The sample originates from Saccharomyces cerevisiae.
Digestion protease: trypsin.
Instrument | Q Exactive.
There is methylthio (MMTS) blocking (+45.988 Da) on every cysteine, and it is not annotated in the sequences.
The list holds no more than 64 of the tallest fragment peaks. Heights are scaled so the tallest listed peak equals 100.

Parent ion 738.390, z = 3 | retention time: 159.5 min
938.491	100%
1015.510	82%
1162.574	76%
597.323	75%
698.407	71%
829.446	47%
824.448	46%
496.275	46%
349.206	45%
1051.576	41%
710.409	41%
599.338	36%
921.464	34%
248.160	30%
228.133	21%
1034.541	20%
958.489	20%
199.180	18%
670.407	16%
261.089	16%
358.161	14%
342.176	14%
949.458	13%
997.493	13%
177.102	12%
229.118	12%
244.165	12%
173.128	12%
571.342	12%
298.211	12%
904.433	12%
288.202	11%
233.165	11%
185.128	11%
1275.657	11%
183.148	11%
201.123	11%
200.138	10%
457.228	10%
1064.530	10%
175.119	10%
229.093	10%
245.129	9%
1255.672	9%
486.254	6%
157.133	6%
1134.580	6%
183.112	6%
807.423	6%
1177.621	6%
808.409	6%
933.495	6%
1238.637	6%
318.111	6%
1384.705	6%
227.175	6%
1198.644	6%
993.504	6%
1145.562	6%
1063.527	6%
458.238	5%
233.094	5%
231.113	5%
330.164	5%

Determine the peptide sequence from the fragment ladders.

With a charge of 3+, the precursor at m/z 738.390 amounts to 2212.148 Da as a neutral molecule.

Reading from the C-terminal end, the y series starts at water plus a proton (19.018):
y2 248.160: +229.142 = possibly K + T (order not shown)
y3 349.206: +101.046 = T
y4 496.275: +147.069 = F
y5 597.323: +101.048 = T
y6 710.409: +113.086 = L/I
y7 824.448: +114.039 = N
y8 938.491: +114.043 = N
y9 1051.576: +113.085 = L/I
y10 1198.644: +147.068 = F
y11 1255.672: +57.028 = G
y12 1384.705: +129.033 = E
Between the last y ion and the whole peptide (MH+): 828.45 = an open gap

b series, reading in from the N-terminus, initial value a proton (1.007):
b ion 486.254: +485.247 = an open gap
b ion 599.338: +113.084 = L/I
b ion 698.407: +99.069 = V
b ion 829.446: +131.039 = M
b ion 958.489: +129.043 = E
b ion 1015.510: +57.021 = G
b ion 1162.574: +147.064 = F
b ion 1275.657: +113.083 = L/I

Sequence with mass gaps: [485.247 Da]LVMEGFLNNLTFT[229.142 Da]. L is written for L/I.

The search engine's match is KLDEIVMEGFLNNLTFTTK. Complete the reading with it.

KLDE accounts for the 485.247 gap (calc. 485.249).
TK accounts for the 229.142 gap (calc. 229.143).
The whole peptide comes to 2212.145 Da, against 2212.148 measured.

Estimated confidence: 99%
Interpreted peaks:
200.138 int LN-CO
201.123 int LD-CO
228.133 int LN
229.093 int NN
229.118 int LD
231.113 int VM
233.094 int ME-CO
248.160 y2
261.089 int ME
318.111 int MEG
342.176 int LNN
349.206 y3
358.161 int LDE
457.228 int DEIV
486.254 b4
496.275 y4
571.342 a5
597.323 y5
599.338 b5
670.407 a6
698.407 b6
710.409 y6
807.423 y7-NH3
824.448 y7
829.446 b7
921.464 y8-NH3
938.491 y8
958.489 b8
997.493 b9-H2O
1015.510 b9
1034.541 y9-NH3
1051.576 y9
1134.580 a10
1162.574 b10
1198.644 y10
1238.637 y11-NH3
1255.672 y11
1275.657 b11
1384.705 y12